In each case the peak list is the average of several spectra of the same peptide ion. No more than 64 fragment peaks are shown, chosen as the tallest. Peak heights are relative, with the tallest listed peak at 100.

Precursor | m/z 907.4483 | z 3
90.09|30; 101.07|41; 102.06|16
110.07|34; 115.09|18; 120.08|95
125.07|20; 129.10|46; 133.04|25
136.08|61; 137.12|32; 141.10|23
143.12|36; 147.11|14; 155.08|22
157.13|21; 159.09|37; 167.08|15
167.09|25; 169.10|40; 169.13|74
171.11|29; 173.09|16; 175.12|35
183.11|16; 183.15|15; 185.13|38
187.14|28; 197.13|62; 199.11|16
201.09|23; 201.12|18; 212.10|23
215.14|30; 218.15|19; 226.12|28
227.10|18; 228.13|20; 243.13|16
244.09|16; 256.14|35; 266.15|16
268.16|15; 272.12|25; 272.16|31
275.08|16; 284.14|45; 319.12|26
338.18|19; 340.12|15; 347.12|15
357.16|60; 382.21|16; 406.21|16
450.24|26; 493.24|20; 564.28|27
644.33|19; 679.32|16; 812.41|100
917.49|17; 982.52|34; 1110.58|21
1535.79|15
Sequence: [Carbamidomethyl]-GGVPVCWPWFGPAAQQGLPAH[Carbamidomethyl]GFAR, 0.90
Mods: carbamidomethylation on the N-terminus and carbamidomethylation on H21
Molecular formula: C127H178N36O30S
Share of listed intensity explained: 26%
Cleavages seen: 6 of 24
Species: Escherichia coli
Order not fixed by the main ion series: G1-Q15, G17-L18, P19-A20, G22-A24
Peak assignments: y1 (175.12), y4 (450.24), y5 (644.33), y7 (812.41), y9 (982.52), y10 (1110.58), internal GPA (226.12), internal GLP (268.16), immonium Q (101.07), immonium H (110.07), immonium F (120.08), immonium W (159.09)

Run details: The sample was obtained from Escherichia coli. Precursors were fragmented using HCD.